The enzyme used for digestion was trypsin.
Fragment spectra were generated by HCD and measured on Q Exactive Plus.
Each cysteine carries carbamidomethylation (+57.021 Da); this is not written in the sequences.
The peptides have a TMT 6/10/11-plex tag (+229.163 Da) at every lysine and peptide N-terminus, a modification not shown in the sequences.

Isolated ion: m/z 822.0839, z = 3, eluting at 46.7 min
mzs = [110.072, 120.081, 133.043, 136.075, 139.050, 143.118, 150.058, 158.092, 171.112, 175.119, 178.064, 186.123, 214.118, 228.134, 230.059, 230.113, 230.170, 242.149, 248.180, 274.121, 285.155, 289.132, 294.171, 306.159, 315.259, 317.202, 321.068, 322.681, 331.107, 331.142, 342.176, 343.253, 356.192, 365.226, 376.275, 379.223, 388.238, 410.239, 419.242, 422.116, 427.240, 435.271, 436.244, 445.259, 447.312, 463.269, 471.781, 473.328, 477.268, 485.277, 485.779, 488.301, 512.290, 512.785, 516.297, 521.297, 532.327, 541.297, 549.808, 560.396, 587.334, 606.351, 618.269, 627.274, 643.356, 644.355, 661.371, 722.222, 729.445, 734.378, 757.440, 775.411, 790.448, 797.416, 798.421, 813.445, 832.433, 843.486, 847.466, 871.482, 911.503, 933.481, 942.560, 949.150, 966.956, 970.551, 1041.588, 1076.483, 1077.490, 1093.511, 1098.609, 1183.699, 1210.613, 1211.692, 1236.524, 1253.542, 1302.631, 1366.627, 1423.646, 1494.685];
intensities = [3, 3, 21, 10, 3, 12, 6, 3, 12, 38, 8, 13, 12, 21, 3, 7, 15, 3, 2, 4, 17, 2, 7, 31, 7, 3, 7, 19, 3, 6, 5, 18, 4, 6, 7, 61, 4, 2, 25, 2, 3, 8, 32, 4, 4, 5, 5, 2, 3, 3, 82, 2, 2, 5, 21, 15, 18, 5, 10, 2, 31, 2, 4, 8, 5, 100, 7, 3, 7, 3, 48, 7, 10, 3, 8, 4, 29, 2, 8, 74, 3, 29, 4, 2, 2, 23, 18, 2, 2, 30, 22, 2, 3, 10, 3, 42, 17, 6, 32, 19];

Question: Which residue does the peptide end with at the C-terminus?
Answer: The residue is arginine (R).

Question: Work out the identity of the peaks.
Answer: [(133.043, "imm(C(cam))"), (143.118, "internal GI-28"), (158.092, "y_1-17"), (171.112, "internal GI"), (175.119, "y_1"), (186.123, "internal NV-28"), (214.118, "internal NV"), (228.134, "internal IN"), (230.170, "tag ion"), (242.149, "internal AGI"), (274.121, "internal LC"), (285.155, "internal GIN"), (289.132, "y_2-17"), (306.159, "y_2"), (317.202, "b_1"), (321.068, "internal CC"), (331.142, "internal GLC"), (342.176, "internal NVAG"), (356.192, "internal AGIN"), (388.238, "b_2"), (419.242, "y_3"), (422.116, "internal CCT"), (445.259, "b_3"), (488.301, "a_4"), (516.297, "b_4"), (532.327, "y_4"), (587.334, "b_5"), (618.269, "y_10-18^2"), (627.274, "y_10^2"), (643.356, "y_5-18"), (644.355, "b_6"), (661.371, "y_5"), (729.445, "a_7"), (757.440, "b_7"), (775.411, "y_6"), (832.433, "y_7"), (843.486, "a_8"), (871.482, "b_8"), (933.481, "y_8"), (942.560, "a_9"), (970.551, "b_9"), (1041.588, "b_10"), (1076.483, "y_9-17"), (1077.490, "y_9-17 isotope"), (1093.511, "y_9"), (1098.609, "b_11"), (1183.699, "a_12"), (1211.692, "b_12"), (1236.524, "y_10-17"), (1253.542, "y_10"), (1366.627, "y_11"), (1423.646, "y_12"), (1494.685, "y_13")]

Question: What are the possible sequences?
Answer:
* SAGAAGINVAGLCCTGNELLMR (99%)

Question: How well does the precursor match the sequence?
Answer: Using the theoretical m/z of 822.0818, one obtains an error of +2.6 ppm.